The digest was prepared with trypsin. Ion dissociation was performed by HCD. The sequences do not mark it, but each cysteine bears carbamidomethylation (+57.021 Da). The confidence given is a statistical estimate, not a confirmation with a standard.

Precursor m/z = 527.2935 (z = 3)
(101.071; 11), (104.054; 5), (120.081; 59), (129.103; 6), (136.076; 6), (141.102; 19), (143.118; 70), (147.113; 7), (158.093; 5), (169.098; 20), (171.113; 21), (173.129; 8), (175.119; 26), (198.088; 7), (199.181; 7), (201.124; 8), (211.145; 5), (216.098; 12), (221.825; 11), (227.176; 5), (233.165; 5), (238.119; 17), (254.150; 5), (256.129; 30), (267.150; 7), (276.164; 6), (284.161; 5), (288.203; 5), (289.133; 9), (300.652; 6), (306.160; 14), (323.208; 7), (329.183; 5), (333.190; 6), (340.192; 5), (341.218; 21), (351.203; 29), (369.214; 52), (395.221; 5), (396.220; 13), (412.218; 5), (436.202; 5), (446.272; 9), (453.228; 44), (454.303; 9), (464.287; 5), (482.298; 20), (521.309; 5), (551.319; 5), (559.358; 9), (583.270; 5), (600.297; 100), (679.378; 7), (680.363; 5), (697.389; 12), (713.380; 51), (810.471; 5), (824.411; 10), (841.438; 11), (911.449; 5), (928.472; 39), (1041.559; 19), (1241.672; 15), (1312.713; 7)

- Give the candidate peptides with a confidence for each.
  AVPASLISQLFFMR 99%

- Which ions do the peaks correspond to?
  imm. Q: 101.071
imm. M: 104.054
imm. F: 120.081
int(PA-CO): 141.102
a2: 143.118
y1-NH3: 158.093
int(PA): 169.098
b2: 171.113
int(SL-CO): 173.129
y1: 175.119
int(SQ-H2O): 198.088
int(LI-CO): 199.181
int(SL): 201.124
int(SQ): 216.098
int(LI): 227.176
int(PAS-H2O): 238.119
int(PAS): 256.129
y2-NH3: 289.133
y4++: 300.652
y2: 306.160
int(ISQ): 329.183
int(PASL): 369.214
y3-NH3: 436.202
y3: 453.228
int(PASLI): 482.298
b6-H2O: 521.309
y4-NH3: 583.270
y4: 600.297
y5: 713.380
y6-NH3: 824.411
y6: 841.438
y7-NH3: 911.449
y7: 928.472
y8: 1041.559
y10: 1241.672
y11: 1312.713

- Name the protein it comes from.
  Nuclear receptor subfamily 2 group F member 6 (NR2F6, P10588), residues 362 to 375.

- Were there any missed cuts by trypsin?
  No missed cleavages.

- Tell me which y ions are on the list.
  y1, y2, y3, y4, y5, y6, y7, y8, y10 and y11.